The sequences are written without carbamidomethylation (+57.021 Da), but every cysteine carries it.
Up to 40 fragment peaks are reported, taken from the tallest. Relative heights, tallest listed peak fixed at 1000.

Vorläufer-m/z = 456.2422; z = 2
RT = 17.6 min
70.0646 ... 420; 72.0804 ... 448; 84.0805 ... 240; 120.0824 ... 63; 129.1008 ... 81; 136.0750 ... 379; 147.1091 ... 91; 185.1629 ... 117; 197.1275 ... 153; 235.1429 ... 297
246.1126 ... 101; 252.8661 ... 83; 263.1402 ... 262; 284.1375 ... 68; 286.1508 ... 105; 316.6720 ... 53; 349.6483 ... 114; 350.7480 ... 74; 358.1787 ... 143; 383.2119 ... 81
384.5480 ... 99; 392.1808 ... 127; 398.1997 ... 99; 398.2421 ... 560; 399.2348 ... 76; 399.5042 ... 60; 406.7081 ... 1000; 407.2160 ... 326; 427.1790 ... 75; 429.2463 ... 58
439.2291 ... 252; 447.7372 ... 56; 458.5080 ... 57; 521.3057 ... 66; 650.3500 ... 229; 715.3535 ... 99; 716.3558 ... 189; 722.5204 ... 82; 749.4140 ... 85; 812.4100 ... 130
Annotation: 398.24 y_4, 715.35 y_6 +WM, 358.18 y_6++, 812.41 y_7 +P, 406.71 y_7++, 197.13 b_2 +VP, 383.21 b_3 +W, 129.10 y_1-H2O, 398.20 y_7-NH3++, 447.74 parent-NH3++, 284.14 internal PW, 70.06 imm P, 72.08 imm V, 84.08 imm K-NH3
Leading candidate: VPWMPPGK
Posterior probability: 0.95
Alternative assignments: -
Modifications: none; Elemental formula: C44H66N10O9S; Precursor mass error: -4.0 ppm; Share of listed intensity explained: 50%; Cleavages seen: 4 of 7; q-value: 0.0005; Source protein: Outer dense fiber protein 2 (ODF2, A0A3Q2H439); Residues: 148-155; Protein's organism: Equus caballus; Observed mass: 910.470 Da; Order taken from the database: P5-K8

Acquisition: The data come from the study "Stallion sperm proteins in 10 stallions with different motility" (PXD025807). In terms of species, the sample is from Equus caballus. Digestion was done with trypsin. Frag. method: CID.